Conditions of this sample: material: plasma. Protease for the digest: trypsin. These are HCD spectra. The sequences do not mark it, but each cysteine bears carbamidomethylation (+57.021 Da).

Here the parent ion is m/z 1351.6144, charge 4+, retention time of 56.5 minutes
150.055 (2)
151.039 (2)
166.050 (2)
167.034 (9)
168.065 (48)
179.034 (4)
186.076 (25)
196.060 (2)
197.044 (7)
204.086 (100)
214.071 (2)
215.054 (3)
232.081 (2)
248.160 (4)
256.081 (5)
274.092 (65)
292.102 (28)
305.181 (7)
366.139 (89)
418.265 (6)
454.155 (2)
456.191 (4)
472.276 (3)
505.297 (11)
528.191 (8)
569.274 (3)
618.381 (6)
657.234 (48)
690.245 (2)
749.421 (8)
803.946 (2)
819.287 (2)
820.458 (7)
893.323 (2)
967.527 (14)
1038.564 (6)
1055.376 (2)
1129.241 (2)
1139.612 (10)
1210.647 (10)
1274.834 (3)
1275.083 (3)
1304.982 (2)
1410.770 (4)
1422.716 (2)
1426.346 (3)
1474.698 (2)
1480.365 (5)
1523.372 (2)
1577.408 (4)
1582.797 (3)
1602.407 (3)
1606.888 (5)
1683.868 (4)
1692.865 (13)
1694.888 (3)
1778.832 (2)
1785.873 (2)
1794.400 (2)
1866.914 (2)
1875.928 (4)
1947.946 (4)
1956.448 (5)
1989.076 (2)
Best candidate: QLAHQSNSTNIFFSPVSIATAFAMLSLGTK carrying about 2222 Da of N-glycan of unsettled composition
Conf.: 90%
Alternatives: none found
Neutral mass: 5402.428 Da
Explained peaks: 168.065: ox HexNAc-2H2O, 186.076: ox HexNAc-H2O, 204.086: ox HexNAc, 248.160: y2, 274.092: ox NeuAc-H2O, 292.102: ox NeuAc, 305.181: y3, 366.139: ox HexHexNAc, 418.265: y4, 505.297: y5, 528.191: ox Hex2HexNAc, 618.381: y6, 657.234: ox HexHexNAcNeuAc, 749.421: y7, 803.946: y16++, 820.458: y8, 967.527: y9, 1038.564: y10, 1139.612: y11, 1210.647: y12, 1410.770: y14, 1606.888: y16, 1692.865: Y1++, 1794.400: Y2++, 1956.448: Y4++